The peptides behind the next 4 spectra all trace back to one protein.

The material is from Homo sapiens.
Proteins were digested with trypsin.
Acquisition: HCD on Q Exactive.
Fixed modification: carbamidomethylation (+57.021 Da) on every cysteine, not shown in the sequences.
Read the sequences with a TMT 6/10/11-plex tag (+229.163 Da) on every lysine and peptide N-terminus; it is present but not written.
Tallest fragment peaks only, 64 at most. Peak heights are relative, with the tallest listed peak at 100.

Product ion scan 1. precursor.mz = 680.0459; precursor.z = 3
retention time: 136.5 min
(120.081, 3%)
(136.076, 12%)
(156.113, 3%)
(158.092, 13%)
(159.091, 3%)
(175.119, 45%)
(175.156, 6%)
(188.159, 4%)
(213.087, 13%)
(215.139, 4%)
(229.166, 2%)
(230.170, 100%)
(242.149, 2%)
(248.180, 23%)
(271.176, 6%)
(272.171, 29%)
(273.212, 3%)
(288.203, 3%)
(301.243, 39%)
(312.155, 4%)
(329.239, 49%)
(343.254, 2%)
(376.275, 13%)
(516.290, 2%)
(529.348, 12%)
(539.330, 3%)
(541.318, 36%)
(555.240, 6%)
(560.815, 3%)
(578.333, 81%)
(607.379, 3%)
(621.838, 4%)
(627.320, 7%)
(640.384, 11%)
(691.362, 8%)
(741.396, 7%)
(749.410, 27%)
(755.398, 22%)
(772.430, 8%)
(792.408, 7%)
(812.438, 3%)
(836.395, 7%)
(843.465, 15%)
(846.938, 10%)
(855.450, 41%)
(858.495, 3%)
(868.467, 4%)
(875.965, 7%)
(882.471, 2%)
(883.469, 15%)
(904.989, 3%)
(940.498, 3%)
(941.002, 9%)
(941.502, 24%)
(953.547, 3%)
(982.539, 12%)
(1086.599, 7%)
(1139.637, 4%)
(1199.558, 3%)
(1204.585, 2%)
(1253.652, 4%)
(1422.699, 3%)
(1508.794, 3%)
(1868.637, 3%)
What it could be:
  VPDVQDGVRANELQLR	0.99
Assignments: {"158.092": "y1-NH3", "175.119": "y1", "213.087": "internal PD", "230.170": "tag ion", "242.149": "internal LQ", "271.176": "y2-NH3", "288.203": "y2", "301.243": "a1", "312.155": "internal PDV", "329.239": "b1", "529.348": "y4", "541.318": "b3", "555.240": "internal PDVQD", "578.333": "y10^2", "640.384": "b4", "691.362": "y12-NH3^2", "749.410": "y13^2", "755.398": "b12^2", "772.430": "y6", "843.465": "y7", "846.938": "y15-NH3^2", "855.450": "y15^2", "875.965": "b14^2", "883.469": "b6", "940.498": "b7", "982.539": "y8-NH3", "1253.652": "y11-NH3"}

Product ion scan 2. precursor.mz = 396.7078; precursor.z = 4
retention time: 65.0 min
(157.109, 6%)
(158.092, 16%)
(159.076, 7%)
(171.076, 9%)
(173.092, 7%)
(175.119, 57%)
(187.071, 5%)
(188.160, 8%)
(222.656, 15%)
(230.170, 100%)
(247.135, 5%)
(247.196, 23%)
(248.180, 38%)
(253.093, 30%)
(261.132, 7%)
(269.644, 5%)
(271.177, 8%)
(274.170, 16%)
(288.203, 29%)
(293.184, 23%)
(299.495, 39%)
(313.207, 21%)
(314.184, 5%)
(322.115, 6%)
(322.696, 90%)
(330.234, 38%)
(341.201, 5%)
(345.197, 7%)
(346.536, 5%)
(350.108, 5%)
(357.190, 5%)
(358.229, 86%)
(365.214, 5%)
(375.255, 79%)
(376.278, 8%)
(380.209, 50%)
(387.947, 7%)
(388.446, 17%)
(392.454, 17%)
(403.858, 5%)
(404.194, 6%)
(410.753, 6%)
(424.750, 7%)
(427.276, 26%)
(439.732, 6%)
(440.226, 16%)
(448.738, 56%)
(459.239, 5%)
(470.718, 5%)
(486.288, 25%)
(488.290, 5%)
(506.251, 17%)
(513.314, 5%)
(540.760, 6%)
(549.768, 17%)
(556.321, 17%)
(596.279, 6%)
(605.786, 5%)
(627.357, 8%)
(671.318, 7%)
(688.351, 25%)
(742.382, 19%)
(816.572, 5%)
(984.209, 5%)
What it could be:
  QQSDHDAERLR	0.99
Assignments: {"157.109": "y1-H2O", "158.092": "y1-NH3", "159.076": "internal DA-CO", "175.119": "y1", "187.071": "internal DA", "222.656": "y3^2", "230.170": "tag ion", "253.093": "internal DH", "271.177": "y2-NH3", "288.203": "y2", "299.495": "y7^3", "314.184": "y5-NH3^2", "322.696": "y5^2", "330.234": "a1", "357.190": "internal AER", "358.229": "b1", "380.209": "y6^2", "392.454": "parent-NH3^4", "427.276": "y3-NH3", "439.732": "y7-H2O^2", "440.226": "y7-NH3^2", "448.738": "y7^2", "470.718": "b6^2", "486.288": "b2", "506.251": "y8^2", "540.760": "y9-H2O^2", "549.768": "y9^2", "556.321": "y4-NH3", "627.357": "y5-NH3", "671.318": "b4-NH3", "688.351": "b4", "742.382": "y6-NH3"}

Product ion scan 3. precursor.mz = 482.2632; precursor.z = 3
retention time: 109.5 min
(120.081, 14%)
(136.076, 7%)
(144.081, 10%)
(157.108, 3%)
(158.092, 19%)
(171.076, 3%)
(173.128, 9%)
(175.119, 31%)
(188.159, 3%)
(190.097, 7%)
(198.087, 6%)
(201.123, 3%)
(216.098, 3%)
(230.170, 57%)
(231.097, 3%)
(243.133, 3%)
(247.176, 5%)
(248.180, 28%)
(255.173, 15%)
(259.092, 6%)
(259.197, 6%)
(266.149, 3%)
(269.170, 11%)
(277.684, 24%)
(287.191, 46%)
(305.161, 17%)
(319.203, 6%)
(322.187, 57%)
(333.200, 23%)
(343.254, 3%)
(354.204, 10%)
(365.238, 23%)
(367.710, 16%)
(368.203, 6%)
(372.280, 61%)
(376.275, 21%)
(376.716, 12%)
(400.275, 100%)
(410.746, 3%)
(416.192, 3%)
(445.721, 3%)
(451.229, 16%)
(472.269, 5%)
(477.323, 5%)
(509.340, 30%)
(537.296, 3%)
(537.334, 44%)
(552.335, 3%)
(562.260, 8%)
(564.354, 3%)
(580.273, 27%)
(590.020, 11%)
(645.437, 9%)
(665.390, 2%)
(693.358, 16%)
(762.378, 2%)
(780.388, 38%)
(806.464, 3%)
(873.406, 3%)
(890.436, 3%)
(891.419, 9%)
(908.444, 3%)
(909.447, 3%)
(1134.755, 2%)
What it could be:
  GLHQSIEEFR	0.99
Assignments: {"120.081": "F immonium", "157.108": "y1-H2O", "158.092": "y1-NH3", "173.128": "internal SI-CO", "175.119": "y1", "198.087": "internal QS-H2O", "201.123": "internal SI", "216.098": "internal QS", "230.170": "tag ion", "231.097": "internal EE-CO", "243.133": "internal IE", "259.092": "internal EE", "259.197": "a1", "269.170": "b3^2", "287.191": "b1", "305.161": "y2-NH3", "322.187": "y2", "333.200": "b4^2", "367.710": "b5-H2O^2", "368.203": "b5-NH3^2", "372.280": "a2", "376.716": "b5^2", "400.275": "b2", "445.721": "y7-H2O^2", "451.229": "y3", "509.340": "a3", "537.334": "b3", "562.260": "y4-H2O", "580.273": "y4", "665.390": "b4", "693.358": "y5", "762.378": "y6-H2O", "780.388": "y6", "890.436": "y7-H2O", "891.419": "y7-NH3", "908.444": "y7", "909.447": "y7 13C"}

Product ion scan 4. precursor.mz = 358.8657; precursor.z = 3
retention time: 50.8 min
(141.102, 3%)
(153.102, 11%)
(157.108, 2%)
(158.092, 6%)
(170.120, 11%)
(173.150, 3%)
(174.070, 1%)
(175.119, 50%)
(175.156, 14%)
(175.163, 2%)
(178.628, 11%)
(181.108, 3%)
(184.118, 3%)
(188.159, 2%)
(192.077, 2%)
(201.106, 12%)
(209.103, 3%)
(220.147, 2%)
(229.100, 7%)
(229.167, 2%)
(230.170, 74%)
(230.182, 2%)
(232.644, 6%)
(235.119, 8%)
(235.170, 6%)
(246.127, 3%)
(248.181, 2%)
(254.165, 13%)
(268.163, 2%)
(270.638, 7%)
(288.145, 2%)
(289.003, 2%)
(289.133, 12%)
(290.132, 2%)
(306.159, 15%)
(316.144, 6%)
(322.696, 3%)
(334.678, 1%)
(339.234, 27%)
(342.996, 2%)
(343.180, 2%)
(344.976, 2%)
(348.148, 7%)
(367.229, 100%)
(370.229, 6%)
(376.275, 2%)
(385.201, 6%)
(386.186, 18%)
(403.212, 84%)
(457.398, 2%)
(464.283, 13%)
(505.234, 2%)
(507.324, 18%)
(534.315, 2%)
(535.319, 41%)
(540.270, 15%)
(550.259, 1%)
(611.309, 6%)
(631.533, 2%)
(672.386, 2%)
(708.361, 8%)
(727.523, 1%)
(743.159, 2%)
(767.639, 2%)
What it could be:
  HPAHPMR	0.99
Assignments: {"157.108": "y1-H2O", "158.092": "y1-NH3", "175.119": "y1", "181.108": "internal AH-CO", "184.118": "b1^2", "201.106": "internal PM-CO", "209.103": "internal AH", "229.100": "internal PM", "230.170": "tag ion", "232.644": "b2^2", "235.119": "internal HP", "268.163": "b3^2", "270.638": "y4^2", "289.133": "y2-NH3", "306.159": "y2", "339.234": "a1", "367.229": "b1", "385.201": "y3-H2O", "386.186": "y3-NH3", "403.212": "y3", "464.283": "b2", "507.324": "a3", "535.319": "b3", "540.270": "y4", "611.309": "y5", "708.361": "y6"}

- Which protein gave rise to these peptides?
  Plectin (PLEC, Q15149).